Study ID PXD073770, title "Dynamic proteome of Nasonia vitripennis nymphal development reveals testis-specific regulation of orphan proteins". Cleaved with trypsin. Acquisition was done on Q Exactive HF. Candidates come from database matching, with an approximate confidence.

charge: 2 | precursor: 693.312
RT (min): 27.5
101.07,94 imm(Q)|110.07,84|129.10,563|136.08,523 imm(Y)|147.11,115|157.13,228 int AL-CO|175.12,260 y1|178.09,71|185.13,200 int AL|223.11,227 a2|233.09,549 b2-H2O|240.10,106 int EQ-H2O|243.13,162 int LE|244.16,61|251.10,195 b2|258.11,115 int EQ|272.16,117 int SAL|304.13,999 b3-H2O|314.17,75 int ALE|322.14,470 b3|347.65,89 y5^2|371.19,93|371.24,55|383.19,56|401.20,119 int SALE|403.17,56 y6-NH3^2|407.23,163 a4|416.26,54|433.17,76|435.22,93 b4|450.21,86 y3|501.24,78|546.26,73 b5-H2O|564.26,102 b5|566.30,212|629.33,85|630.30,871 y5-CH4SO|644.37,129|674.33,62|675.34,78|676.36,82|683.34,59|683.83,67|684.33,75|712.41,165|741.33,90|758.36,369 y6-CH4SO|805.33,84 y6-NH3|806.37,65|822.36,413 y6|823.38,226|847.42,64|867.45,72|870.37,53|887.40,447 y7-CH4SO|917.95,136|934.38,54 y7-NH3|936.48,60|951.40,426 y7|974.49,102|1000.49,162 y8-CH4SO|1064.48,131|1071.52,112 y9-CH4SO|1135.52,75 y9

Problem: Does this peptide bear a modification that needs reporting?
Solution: Yes. To be listed: oxidation on M8 and oxidation on M10.

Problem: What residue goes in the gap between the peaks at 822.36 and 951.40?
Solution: They sit 129.04 apart, and that matches glutamate (E) (residue mass 129.04).

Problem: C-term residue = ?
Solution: R = arginine.

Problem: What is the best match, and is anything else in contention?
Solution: YSALEQPM[+15.9949]QM[+15.9949]R
Confidence in the match: high